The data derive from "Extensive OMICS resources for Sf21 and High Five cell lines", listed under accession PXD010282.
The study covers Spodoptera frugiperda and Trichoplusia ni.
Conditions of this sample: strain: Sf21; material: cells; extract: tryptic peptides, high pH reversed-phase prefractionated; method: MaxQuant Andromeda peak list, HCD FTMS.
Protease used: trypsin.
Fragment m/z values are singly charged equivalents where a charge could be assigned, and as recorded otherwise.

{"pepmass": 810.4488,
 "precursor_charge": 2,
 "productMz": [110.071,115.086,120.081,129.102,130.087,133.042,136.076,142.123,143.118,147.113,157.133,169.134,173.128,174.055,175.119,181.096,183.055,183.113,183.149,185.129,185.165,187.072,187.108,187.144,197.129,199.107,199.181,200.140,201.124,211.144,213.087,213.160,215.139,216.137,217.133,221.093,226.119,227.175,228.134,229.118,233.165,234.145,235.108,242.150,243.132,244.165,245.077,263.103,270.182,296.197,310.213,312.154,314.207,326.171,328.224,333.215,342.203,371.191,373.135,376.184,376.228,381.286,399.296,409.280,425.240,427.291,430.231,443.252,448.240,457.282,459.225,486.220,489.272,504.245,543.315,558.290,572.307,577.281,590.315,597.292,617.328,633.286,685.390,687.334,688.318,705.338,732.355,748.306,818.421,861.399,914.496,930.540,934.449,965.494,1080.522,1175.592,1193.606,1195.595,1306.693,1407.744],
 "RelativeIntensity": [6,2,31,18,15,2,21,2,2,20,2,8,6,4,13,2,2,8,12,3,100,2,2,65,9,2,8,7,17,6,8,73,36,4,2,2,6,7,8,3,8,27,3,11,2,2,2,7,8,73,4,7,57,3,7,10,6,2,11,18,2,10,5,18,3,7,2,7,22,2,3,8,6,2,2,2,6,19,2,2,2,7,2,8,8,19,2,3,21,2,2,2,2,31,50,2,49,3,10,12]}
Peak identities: 147.113 -> y1+; 234.145 -> y2+; 333.215 -> y3+; 448.240 -> y4+; 577.281 -> y5+; 705.338 -> y6+; 818.421 -> y7+; 965.494 -> y8+; 1080.522 -> y9+; 1193.606 -> y10+; 1306.693 -> y11+; 1407.744 -> y12+; 213.160 -> b2+; 314.207 -> b3+; 427.291 -> b4+; 129.102 -> y1-H2O+; 130.087 -> y1-NH3+; 216.137 -> y2-H2O+; 430.231 -> y4-H2O+; 687.334 -> y6-H2O+; 688.318 -> y6-NH3+; 1175.592 -> y10-H2O+; 296.197 -> b3-H2O+; 409.280 -> b4-H2O+; 185.165 -> a2+; 399.296 -> a4+; 173.128 -> VT-CO internal; 183.113 -> VT-H2O internal; 187.108 -> VS internal; 187.144 -> TI-CO internal; 197.129 -> TI-H2O internal; 199.181 -> IL-CO internal; 201.124 -> VT internal; 215.139 -> TI internal; 227.175 -> IL internal; 229.118 -> LD internal; 235.108 -> DF-CO internal; 242.150 -> LQ internal; 245.077 -> ED internal; 263.103 -> DF internal; 310.213 -> TIL-H2O internal; 328.224 -> TIL internal; 342.203 -> ILD internal; 371.191 -> LQE internal; 373.135 -> QED internal; 376.184 -> LDF internal; 443.252 -> TILD internal; 486.220 -> LQED internal; 489.272 -> ILDF internal; 504.245 -> DFLQ internal; 120.081 -> Imm-F
Candidate sequences:
#1 IVTILDFLQEDVSK (secure)
Precursor error: +0.8 ppm | Matched intensity: 82% | Bonds covered: 12 of 13 | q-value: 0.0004 | Source protein: DNA repair protein RAD51 homolog 4 (LOC118267072, A0A9R0D1A3) | Observed mass: 1618.883 Da | Stretches of unproven order: I1-V2